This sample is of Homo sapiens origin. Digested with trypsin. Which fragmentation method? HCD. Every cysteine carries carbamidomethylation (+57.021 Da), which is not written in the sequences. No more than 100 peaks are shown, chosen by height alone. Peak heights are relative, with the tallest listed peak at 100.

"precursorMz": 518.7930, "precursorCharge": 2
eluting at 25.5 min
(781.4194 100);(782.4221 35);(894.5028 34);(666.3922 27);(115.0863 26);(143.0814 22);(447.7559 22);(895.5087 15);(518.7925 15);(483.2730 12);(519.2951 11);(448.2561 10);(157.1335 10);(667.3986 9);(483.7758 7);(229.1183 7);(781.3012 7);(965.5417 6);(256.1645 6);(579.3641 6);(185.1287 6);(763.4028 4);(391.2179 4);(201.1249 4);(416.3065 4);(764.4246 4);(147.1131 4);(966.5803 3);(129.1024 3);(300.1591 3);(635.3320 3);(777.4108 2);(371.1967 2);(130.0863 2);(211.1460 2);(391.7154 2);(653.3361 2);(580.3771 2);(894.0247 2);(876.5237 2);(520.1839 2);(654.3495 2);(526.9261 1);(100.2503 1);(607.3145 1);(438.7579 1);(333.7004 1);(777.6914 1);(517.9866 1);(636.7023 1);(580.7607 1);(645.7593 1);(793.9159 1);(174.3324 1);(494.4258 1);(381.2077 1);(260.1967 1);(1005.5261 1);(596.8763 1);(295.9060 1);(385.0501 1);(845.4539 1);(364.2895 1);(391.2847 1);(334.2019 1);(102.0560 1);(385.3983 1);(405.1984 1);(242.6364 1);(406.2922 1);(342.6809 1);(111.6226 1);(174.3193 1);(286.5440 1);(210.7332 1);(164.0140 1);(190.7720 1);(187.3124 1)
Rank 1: AAIDSYRIK [confident]
Modified residues: none | Molecular formula: C46H77N13O14 | Source protein: Tenascin (TNC, P24821) | Location: 918-926 | Species: Homo sapiens | Precursor neutral mass: 1035.571 Da
Fragment ions:
  115.0863 a(2)
  129.1024 y(1)-H2O
  130.0863 y(1)-NH3
  143.0814 b(2)
  147.1131 y(1)
  157.1335 internal-AI-CO
  185.1287 internal-AI
  201.1249 internal-ID-CO
  229.1183 internal-ID
  256.1645 b(3)
  260.1967 y(2)
  333.7004 y(5)^2
  334.2019 y(5)^2+i
  371.1967 b(4)
  391.2179 y(6)^2
  447.7559 y(7)^2
  448.2561 y(7)^2+i
  483.2730 y(8)^2
  483.7758 y(8)^2+i
  518.7925 precursor^2
  519.2951 precursor^2+i
  579.3641 y(4)
  666.3922 y(5)
  667.3986 y(5)+i
  763.4028 y(6)-H2O
  781.4194 y(6)
  782.4221 y(6)+i
  894.5028 y(7)
  895.5087 y(7)+i
  965.5417 y(8)